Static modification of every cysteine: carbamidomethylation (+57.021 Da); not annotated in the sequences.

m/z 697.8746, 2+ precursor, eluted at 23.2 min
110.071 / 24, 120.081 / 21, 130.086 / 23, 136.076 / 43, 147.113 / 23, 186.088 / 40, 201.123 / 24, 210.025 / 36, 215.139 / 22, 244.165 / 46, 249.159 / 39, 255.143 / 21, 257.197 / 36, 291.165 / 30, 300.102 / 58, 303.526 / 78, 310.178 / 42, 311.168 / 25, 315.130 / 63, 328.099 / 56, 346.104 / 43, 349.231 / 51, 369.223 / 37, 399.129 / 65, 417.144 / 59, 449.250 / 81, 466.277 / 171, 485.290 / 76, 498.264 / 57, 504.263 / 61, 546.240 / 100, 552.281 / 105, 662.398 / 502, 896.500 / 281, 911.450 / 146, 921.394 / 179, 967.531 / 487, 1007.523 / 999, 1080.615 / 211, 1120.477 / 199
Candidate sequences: {"GQEIAYAPVPPPR": 0.99}
Molecular formula: C64H99N17O18; Calculated monoisotopic mass: 1393.7354 Da; Cleavages seen: 7 of 12; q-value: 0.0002; Protein: NusG-like N-terminal domain-containing protein (CHLRE_06g284550v5, A0A2K3DPV0); Protein positions: 520-532
Fragment assignments: 662.398 = y6, 967.531 = y9, 896.500 = y8, 1080.615 = y10, 466.277 = y4, 911.450 = b9-H2O, 449.250 = y4-NH3, 315.130 = b3, 136.076 = imm(Y), 186.088 = b2, 369.223 = y3, 255.143 = y2-NH3

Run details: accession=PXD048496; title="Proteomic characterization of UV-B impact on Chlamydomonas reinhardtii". Species of origin: Chlamydomonas reinhardtii. Sample conditions: material: cells, membrane-enriched pellet; treatment: UV-B; time: 16 h; medium: High Salt Medium. The proteins were cleaved with trypsin. Acquired on Q Exactive HF.